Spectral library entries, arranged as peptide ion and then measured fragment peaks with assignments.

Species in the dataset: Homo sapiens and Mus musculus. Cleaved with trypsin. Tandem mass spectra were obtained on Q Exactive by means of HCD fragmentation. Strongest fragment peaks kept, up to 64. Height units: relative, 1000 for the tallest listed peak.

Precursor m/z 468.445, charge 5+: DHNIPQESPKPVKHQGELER
169.134 = 83
175.119 = 284 <y1>
201.124 = 167
218.103 = 73
226.119 = 137 <int. PQ>
226.155 = 239 <int. PK>
226.616 = 137
240.134 = 77
246.156 = 99
249.098 = 83
252.109 = 83 <int. HN>
253.093 = 635 <b2>
258.145 = 127
276.156 = 117
315.195 = 92
349.126 = 145 <b3-H2O>
367.136 = 1000 <b3>
396.153 = 73
398.219 = 84 <y10(3+)>
417.245 = 91 <y3>
434.716 = 288 <y7(2+)>
435.228 = 264
435.568 = 90
452.223 = 172 <a4>
461.250 = 156
461.496 = 85
462.227 = 104
465.500 = 147
465.751 = 118
480.221 = 623 <b4>
498.768 = 114 <y8(2+)>
502.277 = 150 <y13(3+)>
524.732 = 235
539.290 = 108 <y9-H2O(2+)>
539.626 = 159
545.292 = 104 <y14(3+)>
552.269 = 95
570.267 = 106
576.303 = 114
577.269 = 102 <b5>
580.248 = 173
581.974 = 133
582.306 = 504
588.316 = 141 <y10-NH3(2+)>
589.251 = 143
596.825 = 568 <y10(2+)>
603.310 = 325 <y5>
604.321 = 155
606.769 = 95
608.653 = 295
615.279 = 189
620.334 = 347 <y16(3+)>
644.766 = 408
653.320 = 120
653.774 = 281
658.796 = 115
709.400 = 120 <y12(2+)>
731.368 = 283 <y6>
752.914 = 80 <y13(2+)>
782.364 = 101
817.437 = 78 <y14(2+)>
868.432 = 205 <y7>
911.399 = 150
1192.643 = 76 <y10>
Confidence: almost certain

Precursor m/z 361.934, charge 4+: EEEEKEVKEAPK
102.055 = 404 <a1>
107.061 = 30
110.072 = 38
116.071 = 94
121.076 = 26
125.071 = 29
129.066 = 48
129.102 = 1000 <y1-H2O>
130.051 = 27
130.086 = 146 <y1-NH3>
136.076 = 41
136.087 = 28
147.113 = 195 <y1>
167.082 = 94
169.096 = 25
175.120 = 34
195.076 = 217
195.112 = 27
213.087 = 121
226.155 = 104 <y2-H2O>
234.769 = 32
240.134 = 82
241.082 = 194 <b2-H2O>
244.165 = 345 <y2>
251.047 = 111
285.806 = 25
286.673 = 26 <y5(2+)>
287.173 = 30
298.838 = 29
304.513 = 27
310.187 = 33 <y8(3+)>
314.140 = 26
315.202 = 134 <y3>
336.208 = 111 <y6(2+)>
341.193 = 44
347.198 = 114
348.924 = 28
352.111 = 29
356.866 = 35
386.199 = 37
390.213 = 270
391.723 = 104 <y7-H2O(2+)>
426.233 = 102 <y4-H2O>
427.222 = 100 <y4-NH3>
433.226 = 145
433.558 = 159
444.245 = 196 <y4>
464.779 = 28 <y8(2+)>
468.247 = 37
498.218 = 29
527.756 = 47
572.343 = 34 <y5>
Confidence: almost certain

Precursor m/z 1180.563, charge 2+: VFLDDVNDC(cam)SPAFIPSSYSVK
169.097 = 21 <int. PA>
219.149 = 80 <a2>
231.098 = 29
234.818 = 31
247.143 = 128 <b2>
330.128 = 19 <int. DDV>
333.213 = 73 <y3>
360.228 = 20 <b3>
429.194 = 22
429.250 = 22 <int. PAFI>
475.254 = 25 <b4>
491.214 = 21 <int. FLDD>
504.209 = 22
522.220 = 25 <int. PSSYS>
572.273 = 67 <b5-H2O>
583.309 = 30 <y5>
590.283 = 68 <b5>
671.340 = 31 <b6-H2O>
749.378 = 26 <y7-H2O>
767.394 = 1000 <y7>
856.380 = 23
880.477 = 144 <y8>
918.426 = 32 <b8>
1027.539 = 34 <y9>
1034.623 = 28
1182.629 = 57
1195.641 = 178 <y11>
1239.602 = 25
1282.672 = 78 <y12>
1442.689 = 30 <y13>
1443.702 = 31 <y13 13C>
1557.717 = 66 <y14>
1671.760 = 107 <y15>
1728.845 = 66
1729.808 = 28
Confidence: almost certain

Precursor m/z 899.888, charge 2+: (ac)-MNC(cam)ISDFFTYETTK
129.102 = 69 <y1-H2O>
130.087 = 54 <y1-NH3>
132.076 = 216
133.043 = 41 <immonium C(cam)>
136.076 = 55 <immonium Y>
146.063 = 57 <a1>
147.112 = 76 <y1>
174.058 = 173 <b1>
175.119 = 45
184.072 = 196
234.713 = 59
248.161 = 66 <y2>
266.139 = 59
267.122 = 97
275.081 = 157 <int. NC(cam)>
284.149 = 385
288.101 = 199 <b2>
305.128 = 406
349.208 = 239 <y3>
357.123 = 736
396.273 = 173
419.189 = 50
448.131 = 250 <b3>
456.295 = 1000
470.209 = 297
478.250 = 280 <y4>
641.314 = 170 <y5>
742.360 = 229 <y6>
889.436 = 282 <y7>
895.500 = 188
1036.502 = 172 <y8>
1151.524 = 193 <y9>
1220.543 = 60 <y10-H2O>
1238.559 = 747 <y10>
1275.643 = 70
1351.634 = 173 <y11>
Confidence: almost certain